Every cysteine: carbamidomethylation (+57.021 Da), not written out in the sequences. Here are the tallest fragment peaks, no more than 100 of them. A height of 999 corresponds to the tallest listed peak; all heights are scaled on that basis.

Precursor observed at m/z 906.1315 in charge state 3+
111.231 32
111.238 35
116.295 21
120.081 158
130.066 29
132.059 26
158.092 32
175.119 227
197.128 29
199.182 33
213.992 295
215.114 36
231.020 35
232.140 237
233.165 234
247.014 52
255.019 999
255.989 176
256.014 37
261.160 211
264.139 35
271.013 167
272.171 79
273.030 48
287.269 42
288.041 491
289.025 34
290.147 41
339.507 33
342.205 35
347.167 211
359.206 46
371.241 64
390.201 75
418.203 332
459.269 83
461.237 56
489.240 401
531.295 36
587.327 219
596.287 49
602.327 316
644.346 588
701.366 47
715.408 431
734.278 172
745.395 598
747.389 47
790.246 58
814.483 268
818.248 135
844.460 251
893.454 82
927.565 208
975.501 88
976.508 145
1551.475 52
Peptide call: FLEAPVSGNQQLSNDGMLVILAAGDR via the M+1 peak - good
Modified residues: none
Elemental formula: C117H191N33O39S
Monoisotopic mass: 2714.3698 Da
Matched intensity: 36%
Cleavages seen: 12 of 25
Protein match: Cytokine-like nuclear factor N-PAC (GLYR1, Q49A26)
Location: 382-407
Organism: Homo sapiens
Observed mass: 2715.373 Da (M+1 peak)
Matched peaks: 715.41 y7, 489.24 y5, 418.20 y4, 602.33 y6, 814.48 y8, 233.17 a2, 175.12 y1, 347.17 y3, 261.16 b2, 927.57 y9, 120.08 immonium F, 390.20 b3, 461.24 b4, 290.15 y2, 158.09 y1-NH3

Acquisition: The sample material stems from Homo sapiens. The digestion used trypsin. Ion dissociation was performed by HCD.